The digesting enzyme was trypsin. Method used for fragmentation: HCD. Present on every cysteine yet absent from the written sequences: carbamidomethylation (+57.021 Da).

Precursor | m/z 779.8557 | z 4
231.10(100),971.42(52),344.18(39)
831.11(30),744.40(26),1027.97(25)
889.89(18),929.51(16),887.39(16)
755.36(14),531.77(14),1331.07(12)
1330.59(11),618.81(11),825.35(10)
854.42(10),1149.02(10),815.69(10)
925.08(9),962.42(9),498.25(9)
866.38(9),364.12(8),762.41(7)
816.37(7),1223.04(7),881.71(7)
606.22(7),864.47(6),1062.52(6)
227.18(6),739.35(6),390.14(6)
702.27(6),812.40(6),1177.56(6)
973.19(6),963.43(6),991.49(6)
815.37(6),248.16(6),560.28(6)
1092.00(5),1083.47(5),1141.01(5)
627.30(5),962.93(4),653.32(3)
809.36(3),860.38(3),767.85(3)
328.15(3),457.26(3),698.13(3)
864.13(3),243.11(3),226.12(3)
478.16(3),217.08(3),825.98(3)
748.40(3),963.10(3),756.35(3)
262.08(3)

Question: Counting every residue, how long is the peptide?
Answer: Its length is 26 residues.

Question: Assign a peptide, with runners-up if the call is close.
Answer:
1) TEIISEM[Oxidation]NQIYEDNDKDAHVQESYTK (99%)

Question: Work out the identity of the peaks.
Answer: internal SE 217.08; internal II 227.18; b2 231.10; internal NQ 243.11; y2 248.16; internal M[Oxidation]N 262.08; b3 344.18; internal SEM[Oxidation] 364.12; internal M[Oxidation]NQ 390.14; b4 457.26; internal SEM[Oxidation]N 478.16; y4 498.25; y9++ 531.77; y5 627.30; y11++ 653.32; y6 755.36; y13++ 767.85; y20+++ 815.37; y14-H2O++ 816.37; y7 854.42; y22+++ 887.39; y15++ 889.89; y23+++ 925.08; y16-H2O++ 962.42; y16++ 971.42; y8 991.49; y17++ 1027.97; y9 1062.52; y18-NH3++ 1083.47; y18++ 1092.00; y19++ 1149.02; y10 1177.56; y22++ 1330.59